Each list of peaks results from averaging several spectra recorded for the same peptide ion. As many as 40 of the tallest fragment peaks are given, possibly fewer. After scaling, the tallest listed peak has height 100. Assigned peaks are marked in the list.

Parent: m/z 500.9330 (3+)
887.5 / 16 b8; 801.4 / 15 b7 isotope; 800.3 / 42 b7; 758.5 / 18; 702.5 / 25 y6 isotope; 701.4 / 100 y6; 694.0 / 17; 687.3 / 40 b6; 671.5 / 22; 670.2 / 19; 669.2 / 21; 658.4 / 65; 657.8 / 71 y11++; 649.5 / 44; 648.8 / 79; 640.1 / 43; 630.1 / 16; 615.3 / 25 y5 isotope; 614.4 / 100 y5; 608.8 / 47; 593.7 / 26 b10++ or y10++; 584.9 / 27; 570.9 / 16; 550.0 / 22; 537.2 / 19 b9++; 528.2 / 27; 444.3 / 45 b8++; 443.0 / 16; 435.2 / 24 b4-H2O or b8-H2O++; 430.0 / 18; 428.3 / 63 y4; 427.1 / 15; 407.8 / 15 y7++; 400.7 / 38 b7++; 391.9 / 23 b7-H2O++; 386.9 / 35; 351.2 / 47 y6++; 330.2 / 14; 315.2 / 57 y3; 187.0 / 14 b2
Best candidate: SVEHYALSWLPAK, probability 0.99
Modifications: none
Theoretical neutral mass: 1499.7773 Da
Bond coverage: 6 of 12
Protein: MYG1 protein C694.04c (SPAC694.04c, Q9P7T6)
Organism: Schizosaccharomyces pombe

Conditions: Taxonomy: Schizosaccharomyces pombe. Fragmentation = CID. Expect fragment mass errors of up to 0.5 m/z.